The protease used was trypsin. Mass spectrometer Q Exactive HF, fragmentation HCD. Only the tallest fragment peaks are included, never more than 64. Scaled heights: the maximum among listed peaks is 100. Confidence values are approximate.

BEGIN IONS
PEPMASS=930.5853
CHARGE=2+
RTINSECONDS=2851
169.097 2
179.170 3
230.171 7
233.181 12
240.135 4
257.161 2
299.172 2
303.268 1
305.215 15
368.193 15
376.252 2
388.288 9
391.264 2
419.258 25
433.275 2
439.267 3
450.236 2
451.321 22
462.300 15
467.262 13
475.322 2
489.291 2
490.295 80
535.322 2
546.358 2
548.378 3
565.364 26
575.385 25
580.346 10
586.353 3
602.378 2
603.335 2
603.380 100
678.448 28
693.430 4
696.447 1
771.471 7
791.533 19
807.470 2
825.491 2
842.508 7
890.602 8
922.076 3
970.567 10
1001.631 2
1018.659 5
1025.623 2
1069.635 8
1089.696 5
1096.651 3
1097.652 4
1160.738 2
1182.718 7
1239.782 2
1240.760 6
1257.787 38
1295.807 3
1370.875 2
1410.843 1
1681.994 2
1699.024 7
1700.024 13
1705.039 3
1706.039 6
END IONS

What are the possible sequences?
[+304.2071]-NAIPAAQVILNK[+304.2071]
Estimated confidence: 99%

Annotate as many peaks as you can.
[(169.10, "int(PA)"), (240.14, "int(PAA)"), (299.17, "int(AQV)"), (305.22, "tag ion"), (368.19, "int(PAAQ)"), (391.26, "a_1"), (419.26, "b_1"), (451.32, "y_1"), (462.30, "a_2"), (467.26, "int(PAAQV)"), (490.30, "b_2"), (565.36, "y_2"), (575.39, "a_3"), (580.35, "int(PAAQVI)"), (586.35, "b_3-NH3"), (603.38, "b_3"), (678.45, "y_3"), (771.47, "b_5"), (791.53, "y_4"), (842.51, "b_6"), (890.60, "y_5"), (922.08, "parent-NH3 2+"), (970.57, "b_7"), (1001.63, "y_6-NH3"), (1018.66, "y_6"), (1069.64, "b_8"), (1089.70, "y_7"), (1160.74, "y_8"), (1182.72, "b_9"), (1240.76, "y_9-NH3"), (1257.79, "y_9"), (1295.81, "b_10"), (1370.88, "y_10")]